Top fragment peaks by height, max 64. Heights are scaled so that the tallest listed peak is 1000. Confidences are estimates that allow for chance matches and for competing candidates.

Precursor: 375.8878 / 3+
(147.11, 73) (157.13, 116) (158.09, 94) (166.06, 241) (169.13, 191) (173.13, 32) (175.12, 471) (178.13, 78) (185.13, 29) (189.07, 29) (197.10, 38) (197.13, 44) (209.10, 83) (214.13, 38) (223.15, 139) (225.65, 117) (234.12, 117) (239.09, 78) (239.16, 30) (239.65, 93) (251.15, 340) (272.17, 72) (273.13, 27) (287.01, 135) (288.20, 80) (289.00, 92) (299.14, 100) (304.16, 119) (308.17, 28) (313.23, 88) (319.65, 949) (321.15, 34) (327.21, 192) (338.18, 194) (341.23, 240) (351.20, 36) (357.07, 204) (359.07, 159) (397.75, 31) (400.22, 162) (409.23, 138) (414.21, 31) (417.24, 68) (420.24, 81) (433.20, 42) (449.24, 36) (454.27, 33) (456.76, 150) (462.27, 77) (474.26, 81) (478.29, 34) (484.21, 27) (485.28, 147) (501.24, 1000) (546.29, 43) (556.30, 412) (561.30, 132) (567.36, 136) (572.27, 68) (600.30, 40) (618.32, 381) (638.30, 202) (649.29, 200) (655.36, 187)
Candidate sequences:
#1 GRLPLREER | 90%
Modified residues: none | Molecular formula: C47H84N18O14 | Mass error: +0.1 ppm | Matched intensity: 15% | Backbone bonds with an ion: 5 of 8 | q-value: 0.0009 | Precursor neutral mass: 1124.642 Da | Residues the ladder does not order: G1-R2, P4-R6
Peak assignments: {"y(1) +R": 175.12, "y(2) +E": 304.16, "y(3) +E": 433.20, "y(6)++ +PLR": 400.22, "y(7)++ +L": 456.76, "b(2) +GR": 214.13, "b(3) +L": 327.21, "y(1)-NH3": 158.09, "y(4)-NH3": 572.27, "b(2)-NH3": 197.10}
Apparently also in the isolation window: RLAHCEELR (3+), giving y(2) 288.20, b(3) 341.23, y(3) 417.24, b(4) 478.29, y(4) 546.29, y(5) 649.29

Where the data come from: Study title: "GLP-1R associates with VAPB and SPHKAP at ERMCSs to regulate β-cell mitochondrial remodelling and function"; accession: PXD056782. Species sampled: Rattus norvegicus. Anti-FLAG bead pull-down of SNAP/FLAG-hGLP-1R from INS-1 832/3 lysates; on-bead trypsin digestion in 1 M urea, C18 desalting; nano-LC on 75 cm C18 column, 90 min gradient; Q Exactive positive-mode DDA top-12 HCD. Sample details: material: beta cell line (insulinoma cells); extract: anti-FLAG co-immunoprecipitate, on-bead tryptic digest. Digest: trypsin. Acquisition: HCD on Q Exactive.